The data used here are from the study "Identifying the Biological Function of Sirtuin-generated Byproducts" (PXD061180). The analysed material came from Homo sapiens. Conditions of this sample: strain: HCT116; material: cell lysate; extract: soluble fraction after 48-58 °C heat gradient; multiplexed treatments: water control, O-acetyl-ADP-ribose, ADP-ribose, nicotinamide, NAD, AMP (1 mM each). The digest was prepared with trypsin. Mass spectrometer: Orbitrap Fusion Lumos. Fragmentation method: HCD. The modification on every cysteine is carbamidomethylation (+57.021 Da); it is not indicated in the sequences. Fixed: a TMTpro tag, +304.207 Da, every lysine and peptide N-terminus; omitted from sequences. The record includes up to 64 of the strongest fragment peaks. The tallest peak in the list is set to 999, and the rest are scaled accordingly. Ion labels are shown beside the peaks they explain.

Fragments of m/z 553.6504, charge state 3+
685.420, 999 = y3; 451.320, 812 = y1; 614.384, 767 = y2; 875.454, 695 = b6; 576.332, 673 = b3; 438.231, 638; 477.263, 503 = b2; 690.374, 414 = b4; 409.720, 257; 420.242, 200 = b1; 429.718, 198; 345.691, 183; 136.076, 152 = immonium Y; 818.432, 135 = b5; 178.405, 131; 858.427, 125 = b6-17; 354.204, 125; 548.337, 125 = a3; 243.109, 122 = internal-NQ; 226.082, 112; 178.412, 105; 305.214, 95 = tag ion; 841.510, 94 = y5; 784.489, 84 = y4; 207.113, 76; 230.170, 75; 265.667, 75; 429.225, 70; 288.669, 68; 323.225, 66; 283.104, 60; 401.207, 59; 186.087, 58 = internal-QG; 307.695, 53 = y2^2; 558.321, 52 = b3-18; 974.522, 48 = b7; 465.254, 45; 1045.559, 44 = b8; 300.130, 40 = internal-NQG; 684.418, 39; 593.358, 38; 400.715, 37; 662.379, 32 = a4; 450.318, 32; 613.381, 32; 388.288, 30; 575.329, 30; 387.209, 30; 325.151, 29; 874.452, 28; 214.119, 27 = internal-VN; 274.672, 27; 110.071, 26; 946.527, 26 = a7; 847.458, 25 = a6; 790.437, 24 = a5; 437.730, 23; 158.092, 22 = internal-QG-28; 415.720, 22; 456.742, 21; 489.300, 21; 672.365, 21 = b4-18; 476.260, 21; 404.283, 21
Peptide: N(deam)GVNQGVAYK, 0.99
Calculated monoisotopic mass: 1657.9285 Da
Share of listed intensity explained: 69%
Backbone bonds with an ion: 9 of 9
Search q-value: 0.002
Order taken from the database: none